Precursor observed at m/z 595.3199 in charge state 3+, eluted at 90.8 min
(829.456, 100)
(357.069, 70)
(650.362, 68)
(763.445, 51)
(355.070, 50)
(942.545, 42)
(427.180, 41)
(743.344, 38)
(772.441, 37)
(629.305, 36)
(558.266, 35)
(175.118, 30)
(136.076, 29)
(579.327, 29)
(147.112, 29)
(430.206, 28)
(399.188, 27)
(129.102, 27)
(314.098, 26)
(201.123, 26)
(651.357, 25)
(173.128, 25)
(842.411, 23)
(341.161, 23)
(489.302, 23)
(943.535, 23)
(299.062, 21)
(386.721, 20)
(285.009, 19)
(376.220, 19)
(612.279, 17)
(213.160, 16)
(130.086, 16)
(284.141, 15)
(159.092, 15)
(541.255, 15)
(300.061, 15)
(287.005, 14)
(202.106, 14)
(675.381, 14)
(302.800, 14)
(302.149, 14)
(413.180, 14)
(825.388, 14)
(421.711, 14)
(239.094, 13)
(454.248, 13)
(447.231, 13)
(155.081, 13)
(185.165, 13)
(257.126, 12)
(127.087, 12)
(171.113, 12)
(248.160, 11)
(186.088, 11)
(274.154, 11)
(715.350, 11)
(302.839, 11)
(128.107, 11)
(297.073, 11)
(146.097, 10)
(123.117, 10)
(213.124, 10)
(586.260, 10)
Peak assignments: {"147.112": "y1 +K", "248.160": "y2 +T", "376.220": "y3 +Q", "489.302": "y4 +I", "675.381": "y5 +W", "772.441": "y6 +P", "386.721": "y6(2+)", "829.456": "y7 +G", "942.545": "y8 +I", "155.081": "b1 +(+26.02)-Q", "302.149": "b2 +F", "430.206": "b4 +GA", "558.266": "b5 +Q", "629.305": "b6 +A", "743.344": "b7 +N", "842.411": "b8 +V", "129.102": "y1-H2O", "130.086": "y1-NH3", "284.141": "b2-H2O", "341.161": "b3-H2O", "413.180": "b4-NH3", "612.279": "b6-NH3", "825.388": "b8-NH3", "127.087": "a1", "274.154": "a2", "715.350": "a7", "171.113": "internal IG", "185.165": "internal VI-CO", "186.088": "internal AN", "213.160": "internal VI", "257.126": "internal GAQ", "454.248": "internal IGPW", "159.092": "immonium W"}
Peptide: (+26.02)-QFGAQANVIGPWIQTK (0.90)
Mods: an acetaldehyde adduct on the N-terminus; Mass error: -2.1 ppm; Explained intensity: 50%; Cleavages seen: 14 of 15; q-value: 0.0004; Protein's organism: Mus musculus; Neutral mass: 1782.938 Da; Stretches of unproven order: G3-A4

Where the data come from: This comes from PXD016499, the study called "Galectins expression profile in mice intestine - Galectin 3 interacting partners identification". The sample originates from Mus musculus. Jejunum enterocyte lysates (Triton X-100/NP40); lactose-agarose pull-down with on-bead trypsin/LysC digestion, or Gal3-His Ni-NTA pull-down, SDS-PAGE band, in-gel digestion, StageTip desalting; nanoLC-MS/MS on Q Exactive HF-X or Orbitrap Fusion. Digestion protease: trypsin. Fragmentation by HCD.